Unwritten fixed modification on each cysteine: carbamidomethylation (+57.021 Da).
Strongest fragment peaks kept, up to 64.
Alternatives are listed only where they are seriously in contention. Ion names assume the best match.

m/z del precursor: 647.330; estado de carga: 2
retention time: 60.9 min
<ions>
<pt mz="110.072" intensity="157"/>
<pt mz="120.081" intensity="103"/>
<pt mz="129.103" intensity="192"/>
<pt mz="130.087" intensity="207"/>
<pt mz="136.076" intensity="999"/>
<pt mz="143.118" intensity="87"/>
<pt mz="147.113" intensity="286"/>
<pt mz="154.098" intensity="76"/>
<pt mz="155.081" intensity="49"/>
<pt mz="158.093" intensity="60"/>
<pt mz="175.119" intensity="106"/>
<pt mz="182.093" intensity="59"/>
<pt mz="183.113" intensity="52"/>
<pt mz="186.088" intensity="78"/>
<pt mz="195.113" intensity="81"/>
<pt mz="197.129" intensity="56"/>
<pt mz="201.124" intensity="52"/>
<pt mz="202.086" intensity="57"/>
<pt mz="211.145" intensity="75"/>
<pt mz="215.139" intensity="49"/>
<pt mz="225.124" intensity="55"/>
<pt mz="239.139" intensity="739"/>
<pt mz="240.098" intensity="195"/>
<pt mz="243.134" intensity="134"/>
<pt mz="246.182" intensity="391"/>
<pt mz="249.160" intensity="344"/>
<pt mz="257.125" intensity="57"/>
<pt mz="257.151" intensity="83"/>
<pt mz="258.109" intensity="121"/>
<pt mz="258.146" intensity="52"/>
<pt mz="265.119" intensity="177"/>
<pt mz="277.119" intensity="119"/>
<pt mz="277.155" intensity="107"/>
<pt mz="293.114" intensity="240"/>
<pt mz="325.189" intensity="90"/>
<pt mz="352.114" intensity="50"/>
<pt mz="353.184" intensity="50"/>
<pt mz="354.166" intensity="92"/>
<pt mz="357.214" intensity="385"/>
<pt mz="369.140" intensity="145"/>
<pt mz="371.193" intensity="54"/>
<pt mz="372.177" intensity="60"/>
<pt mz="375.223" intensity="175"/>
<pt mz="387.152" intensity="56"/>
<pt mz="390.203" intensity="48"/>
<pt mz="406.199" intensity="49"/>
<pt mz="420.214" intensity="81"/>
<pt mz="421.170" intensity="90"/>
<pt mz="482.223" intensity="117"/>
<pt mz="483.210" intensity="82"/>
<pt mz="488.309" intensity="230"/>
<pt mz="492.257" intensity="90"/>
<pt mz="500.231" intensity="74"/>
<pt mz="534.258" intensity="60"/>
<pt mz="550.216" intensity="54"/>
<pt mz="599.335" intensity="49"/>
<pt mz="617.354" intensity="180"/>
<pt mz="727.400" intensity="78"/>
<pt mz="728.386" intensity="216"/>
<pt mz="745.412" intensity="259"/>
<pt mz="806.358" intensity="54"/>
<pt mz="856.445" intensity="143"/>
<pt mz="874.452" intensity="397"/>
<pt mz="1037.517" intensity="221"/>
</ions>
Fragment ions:
136.076 → Imm-Y
239.139 → b2-H2O
874.452 → y7
246.182 → y2
357.214 → y3-H2O
249.160 → int. LY-CO
147.113 → y1
745.412 → y6
293.114 → int. YE
488.309 → y4
1037.517 → y8
728.386 → y6-NH3
130.087 → y1-NH3
240.098 → int. EQ-H2O
129.103 → y1-H2O
617.354 → y5
265.119 → int. YE-CO
375.223 → y3
369.140 → int. EQE-H2O
856.445 → y7-H2O
243.134 → int. EI
258.109 → int. EQ
277.155 → int. LY
354.166 → int. EIE-H2O
421.170 → int. YEQ
257.151 → b2
420.214 → b3
727.400 → y6-H2O
372.177 → int. EIE
534.258 → int. LYEQ
387.152 → int. EQE
225.124 → int. EI-H2O
550.216 → int. YEQE
806.358 → b6
371.193 → int. QEI
353.184 → int. QEI-H2O
215.139 → int. EI-CO
406.199 → int. LYE
599.335 → y5-H2O
Suggested sequence: [Acetyl]-TLYEQEIEVK
Est. probability: 0.99
Modifications: acetylation on the N-terminus; Chemical formula: C58H92N12O21; Share of listed intensity explained: 80%; Bond coverage: 8 of 9; Source protein: Procollagen galactosyltransferase 2 (COLGALT2, Q8IYK4); Location: 362-371; Protein's organism: Homo sapiens

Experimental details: Organism(s): Homo sapiens. The proteins were cleaved with trypsin. Which fragmentation method? HCD.